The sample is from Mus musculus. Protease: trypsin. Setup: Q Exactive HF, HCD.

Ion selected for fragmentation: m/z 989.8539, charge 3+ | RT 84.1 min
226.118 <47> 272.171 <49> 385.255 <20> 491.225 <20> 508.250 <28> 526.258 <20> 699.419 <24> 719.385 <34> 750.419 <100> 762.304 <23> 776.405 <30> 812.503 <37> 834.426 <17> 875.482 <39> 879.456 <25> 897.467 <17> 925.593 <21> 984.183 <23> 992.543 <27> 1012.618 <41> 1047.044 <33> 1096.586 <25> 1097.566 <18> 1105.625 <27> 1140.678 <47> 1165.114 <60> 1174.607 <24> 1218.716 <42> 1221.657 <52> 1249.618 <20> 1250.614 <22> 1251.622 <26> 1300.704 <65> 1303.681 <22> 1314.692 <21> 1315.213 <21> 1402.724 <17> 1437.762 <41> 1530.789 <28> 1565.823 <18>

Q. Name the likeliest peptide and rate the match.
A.
* GGPQSVIHVLADEVQHC(+57.02)QSILNSLLPR, probability 99%

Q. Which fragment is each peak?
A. 226.118 = internal PQ; 272.171 = y2; 385.255 = y3; 508.250 = b6-H2O; 526.258 = b6; 699.419 = y6; 719.385 = y12++; 776.405 = b8; 812.503 = y7; 834.426 = b16++; 875.482 = b9; 897.467 = y15++; 925.593 = y8; 984.183 = precursor-NH3+++; 1012.618 = y9; 1047.044 = y18++; 1096.586 = y19++; 1140.678 = y10; 1165.114 = y20++; 1174.607 = b12; 1221.657 = y21++; 1300.704 = y11; 1303.681 = b13; 1314.692 = y23++; 1402.724 = b14; 1437.762 = y12; 1530.789 = b15; 1565.823 = y13
Probable second peptide in the scan: DSC(+57.02)SAQILILEPPYFVK/2 at m/z 990.52, with 750.419 = y6; 762.304 = b7; 879.456 = y7; 992.543 = y8; 1105.625 = y9; 1218.716 = y10